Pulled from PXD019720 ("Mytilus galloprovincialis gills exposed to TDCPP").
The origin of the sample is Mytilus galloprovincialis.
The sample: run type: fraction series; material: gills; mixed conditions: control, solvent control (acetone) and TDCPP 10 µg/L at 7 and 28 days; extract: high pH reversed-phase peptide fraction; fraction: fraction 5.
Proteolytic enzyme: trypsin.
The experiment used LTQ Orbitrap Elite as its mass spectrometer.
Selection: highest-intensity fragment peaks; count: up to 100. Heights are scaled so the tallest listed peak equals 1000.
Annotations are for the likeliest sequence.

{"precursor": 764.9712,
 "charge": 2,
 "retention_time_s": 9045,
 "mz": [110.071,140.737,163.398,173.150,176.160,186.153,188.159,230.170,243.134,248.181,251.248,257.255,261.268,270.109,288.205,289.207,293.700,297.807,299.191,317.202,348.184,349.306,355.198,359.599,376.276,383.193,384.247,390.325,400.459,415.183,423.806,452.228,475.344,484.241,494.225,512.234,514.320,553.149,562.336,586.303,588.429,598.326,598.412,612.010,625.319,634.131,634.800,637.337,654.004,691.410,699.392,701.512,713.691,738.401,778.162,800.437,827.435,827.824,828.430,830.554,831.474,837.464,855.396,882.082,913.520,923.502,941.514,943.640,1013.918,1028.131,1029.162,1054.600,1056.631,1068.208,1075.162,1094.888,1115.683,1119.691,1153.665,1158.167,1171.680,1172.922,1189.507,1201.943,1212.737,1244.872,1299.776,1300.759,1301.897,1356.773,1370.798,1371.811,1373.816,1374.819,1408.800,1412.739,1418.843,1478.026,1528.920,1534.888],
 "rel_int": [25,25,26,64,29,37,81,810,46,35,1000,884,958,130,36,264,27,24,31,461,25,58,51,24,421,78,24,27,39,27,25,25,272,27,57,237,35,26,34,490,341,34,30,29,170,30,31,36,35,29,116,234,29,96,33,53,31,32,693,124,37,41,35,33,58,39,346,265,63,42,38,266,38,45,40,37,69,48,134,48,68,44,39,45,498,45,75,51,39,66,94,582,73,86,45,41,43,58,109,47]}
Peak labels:
230.17: whole tag
828.43: b6
1212.74: y9
586.30: b4
317.20: b1
376.28: y1
941.51: b7
588.43: y3
475.34: y2
1054.60: b8
943.64: y6
289.21: a1
512.23: int. PGDLE
701.51: y4
625.32: int. PGDLEI
1153.67: b9
270.11: int. PGD
830.55: y5
699.39: b5
383.19: int. PGDL
1115.68: y8
913.52: a7
800.44: a6
923.50: b7-H2O
415.18: int. GDLE
Likeliest peptide: (+229.16)-SPGDLEILVK(+229.16) (prob. 99%)
Modifications: a TMT 6/10/11-plex tag on the N-terminus and a TMT 6/10/11-plex tag on K10 | Calculated mass: 1527.9278 Da | Mass error: +0.0 ppm | Share of listed intensity explained: 50% | Bonds covered: 8 of 9 | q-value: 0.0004 | Source protein: EF-hand domain-containing protein 1 (MGAL_10B034900, A0A8B6DR40) | Protein positions: 1705-1714 | Precursor neutral mass: 1527.928 Da